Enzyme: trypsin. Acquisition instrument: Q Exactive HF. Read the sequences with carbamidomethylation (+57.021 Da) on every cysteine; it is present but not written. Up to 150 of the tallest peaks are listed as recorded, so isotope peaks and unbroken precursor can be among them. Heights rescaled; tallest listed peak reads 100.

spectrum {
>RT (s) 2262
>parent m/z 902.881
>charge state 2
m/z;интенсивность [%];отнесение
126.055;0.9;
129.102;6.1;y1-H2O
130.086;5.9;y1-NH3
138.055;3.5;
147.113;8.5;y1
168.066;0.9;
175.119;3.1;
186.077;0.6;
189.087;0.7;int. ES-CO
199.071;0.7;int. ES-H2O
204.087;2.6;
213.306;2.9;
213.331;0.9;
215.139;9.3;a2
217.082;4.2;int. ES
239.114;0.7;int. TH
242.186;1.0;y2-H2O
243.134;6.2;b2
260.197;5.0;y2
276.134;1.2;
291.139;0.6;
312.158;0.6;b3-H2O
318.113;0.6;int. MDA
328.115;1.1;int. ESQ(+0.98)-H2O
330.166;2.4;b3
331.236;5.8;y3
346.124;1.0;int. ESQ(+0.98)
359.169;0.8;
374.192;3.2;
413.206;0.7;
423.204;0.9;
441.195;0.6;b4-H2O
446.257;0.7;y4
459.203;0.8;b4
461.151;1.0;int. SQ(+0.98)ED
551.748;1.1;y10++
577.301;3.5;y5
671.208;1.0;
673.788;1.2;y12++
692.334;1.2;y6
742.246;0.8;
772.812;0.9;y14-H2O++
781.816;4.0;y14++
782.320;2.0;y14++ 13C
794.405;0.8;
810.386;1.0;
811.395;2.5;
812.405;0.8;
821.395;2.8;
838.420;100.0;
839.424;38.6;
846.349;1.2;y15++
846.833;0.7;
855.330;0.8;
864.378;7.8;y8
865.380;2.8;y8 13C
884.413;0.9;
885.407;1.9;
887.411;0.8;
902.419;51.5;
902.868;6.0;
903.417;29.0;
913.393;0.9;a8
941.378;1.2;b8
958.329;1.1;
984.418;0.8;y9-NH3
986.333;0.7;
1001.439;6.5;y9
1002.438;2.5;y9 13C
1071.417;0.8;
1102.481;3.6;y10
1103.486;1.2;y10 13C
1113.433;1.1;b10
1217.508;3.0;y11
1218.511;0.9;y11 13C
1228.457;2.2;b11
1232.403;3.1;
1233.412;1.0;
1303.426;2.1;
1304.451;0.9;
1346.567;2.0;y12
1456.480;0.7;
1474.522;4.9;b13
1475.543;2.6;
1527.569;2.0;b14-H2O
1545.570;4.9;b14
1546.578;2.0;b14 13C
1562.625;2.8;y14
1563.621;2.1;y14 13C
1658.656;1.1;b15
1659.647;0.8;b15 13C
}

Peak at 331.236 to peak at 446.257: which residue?
Subtraction gives 115.021, which matches the residue mass of aspartate (D) (115.027).

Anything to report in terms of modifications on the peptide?
Affirmative: deamidation on Q4.

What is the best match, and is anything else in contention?
LESQ(+0.98)EDTHGDDMDALK (99%)